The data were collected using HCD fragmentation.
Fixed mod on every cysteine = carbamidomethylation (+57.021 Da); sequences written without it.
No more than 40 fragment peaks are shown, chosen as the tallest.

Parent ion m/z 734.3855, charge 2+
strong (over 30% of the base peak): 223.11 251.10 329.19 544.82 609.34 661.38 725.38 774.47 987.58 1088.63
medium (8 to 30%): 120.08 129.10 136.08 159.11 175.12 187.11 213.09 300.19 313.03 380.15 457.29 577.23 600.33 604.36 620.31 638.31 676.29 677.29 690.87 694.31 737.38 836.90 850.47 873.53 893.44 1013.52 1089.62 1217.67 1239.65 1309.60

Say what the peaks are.
175.12 → y1
329.19 → y3
457.29 → y4
604.36 → y5
661.38 → y6
774.47 → y7
873.53 → y8
987.58 → y9
1088.63 → y10
544.82 → y10^2
1217.67 → y11
609.34 → y11^2
690.87 → y12^2
251.10 → b2
380.15 → b3
694.31 → b6
600.33 → y11-18^2
577.23 → b5-18
676.29 → b6-18
677.29 → b6-17
223.11 → a2
725.38 → precursor-18^2
120.08 → F immonium
136.08 → Y immonium

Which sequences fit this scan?
#1 SYETNVLGFKGPR | secure, 99%

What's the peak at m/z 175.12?
m/z 175.12 represents y1, namely the last residue (R), charge 1+.